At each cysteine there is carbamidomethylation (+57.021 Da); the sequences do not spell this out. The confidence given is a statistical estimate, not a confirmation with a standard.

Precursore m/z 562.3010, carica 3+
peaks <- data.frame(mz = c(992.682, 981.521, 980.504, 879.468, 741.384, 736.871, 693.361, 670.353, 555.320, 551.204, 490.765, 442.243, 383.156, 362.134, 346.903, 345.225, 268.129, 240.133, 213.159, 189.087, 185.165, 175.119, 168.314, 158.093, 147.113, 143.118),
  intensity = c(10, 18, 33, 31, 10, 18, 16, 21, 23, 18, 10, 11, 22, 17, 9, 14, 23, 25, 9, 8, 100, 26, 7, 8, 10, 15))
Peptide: LVDTYLTSVEFNRK (confidence 90%)
Calculated mass: 1683.8832 Da; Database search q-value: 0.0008; Source protein: NUP160 middle TPR domain-containing protein (npp-6, Q8T8M4); Protein's organism: Caenorhabditis elegans; Order taken from the database: L1-V2, D3-L6, S8-V9, E10-R13
Assigned peaks: 185.165: a2+ | 980.504: y8+ | 879.468: y7+ | 670.353: y11-H2O++ | 736.871: y12++ | 693.361: y5+ | 490.765: y8++ | 147.113: y1+ | 213.159: b2+ | 189.087: int. TS

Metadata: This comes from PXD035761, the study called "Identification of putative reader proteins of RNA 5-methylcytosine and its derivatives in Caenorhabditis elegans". Sample from Caenorhabditis elegans. Conditions of this sample: material: whole worm lysate, RNA bait pulldown; time: gravid adult; medium: NGM plates with E. coli HB101. The proteins were cleaved with trypsin. The instrument was Q Exactive. Fragment m/z values are singly charged equivalents where a charge could be assigned, and as recorded otherwise.